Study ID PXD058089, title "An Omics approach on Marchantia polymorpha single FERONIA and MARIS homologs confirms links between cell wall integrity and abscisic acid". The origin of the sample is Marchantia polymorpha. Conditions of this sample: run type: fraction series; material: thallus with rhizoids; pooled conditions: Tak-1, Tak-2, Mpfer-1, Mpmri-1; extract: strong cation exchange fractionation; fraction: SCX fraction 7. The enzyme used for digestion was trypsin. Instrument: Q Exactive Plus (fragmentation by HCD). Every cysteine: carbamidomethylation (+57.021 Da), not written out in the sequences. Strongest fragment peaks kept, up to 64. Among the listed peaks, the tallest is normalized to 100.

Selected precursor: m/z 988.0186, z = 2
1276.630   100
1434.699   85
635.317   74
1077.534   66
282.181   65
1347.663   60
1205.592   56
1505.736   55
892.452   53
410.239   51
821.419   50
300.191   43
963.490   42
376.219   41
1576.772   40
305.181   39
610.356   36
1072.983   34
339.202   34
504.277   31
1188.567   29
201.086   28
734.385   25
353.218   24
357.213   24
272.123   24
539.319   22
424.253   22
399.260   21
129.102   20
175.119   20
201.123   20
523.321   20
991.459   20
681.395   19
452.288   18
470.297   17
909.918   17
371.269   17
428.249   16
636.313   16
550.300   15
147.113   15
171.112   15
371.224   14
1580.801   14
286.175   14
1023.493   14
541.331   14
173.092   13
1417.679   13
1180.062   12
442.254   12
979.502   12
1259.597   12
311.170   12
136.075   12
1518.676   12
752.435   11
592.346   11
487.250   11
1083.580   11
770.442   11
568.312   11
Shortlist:
1. LSVVAASAAQNAASVMQAGTK [very high, 99%]
Monoisotopic mass: 1974.0204 Da
Mass error: +1.1 ppm
Intensity explained: 72%
Bond coverage: 18 of 20
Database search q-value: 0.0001
Source protein: Arf-GAP domain-containing protein (AXG93_411s1150, A0A176VFM5)
Protein's organism: Marchantia polymorpha
Neutral mass: 1974.023 Da
Residues whose order the peaks leave open: L1-S2, G19-T20
Explained peaks:
1276.630   100 (y13)
1434.699   85 (y15)
635.317   74 (y6)
1077.534   66 (y11)
282.181   65 (b3-H2O)
1347.663   60 (y14)
1205.592   56 (y12)
1505.736   55 (y16)
892.452   53 (y9)
410.239   51 (none)
821.419   50 (y8)
300.191   43 (b3)
963.490   42 (y10)
376.219   41 (y4)
1576.772   40 (y17)
305.181   39 (y3)
610.356   36 (b7-H2O)
1072.983   34 (none)
339.202   34 (none)
504.277   31 (y5)
1188.567   29 (y12-NH3)
201.086   28 (none)
734.385   25 (y7)
353.218   24 (none)
357.213   24 (internal SVVA)
272.123   24 (none)
539.319   22 (none)
424.253   22 (none)
399.260   21 (b4)
129.102   20 (y1-H2O)
175.119   20 (none)
201.123   20 (b2)
523.321   20 (b6-H2O)
991.459   20 (none)
681.395   19 (b8-H2O)
452.288   18 (b5-H2O)
470.297   17 (b5)
909.918   17 (none)
371.269   17 (none)
428.249   16 (none)
636.313   16 (none)
550.300   15 (none)
147.113   15 (y1)
171.112   15 (internal VA)
371.224   14 (none)
1580.801   14 (none)
286.175   14 (internal SVV)
1023.493   14 (none)
541.331   14 (b6)
173.092   13 (none)
1417.679   13 (y15-NH3)
1180.062   12 (none)
442.254   12 (none)
979.502   12 (prec-NH3++)
1259.597   12 (y13-NH3)
311.170   12 (none)
136.075   12 (none)
1518.676   12 (none)
752.435   11 (b9-H2O)
592.346   11 (none)
487.250   11 (y5-NH3)
1083.580   11 (b12)
770.442   11 (b9)
568.312   11 (none)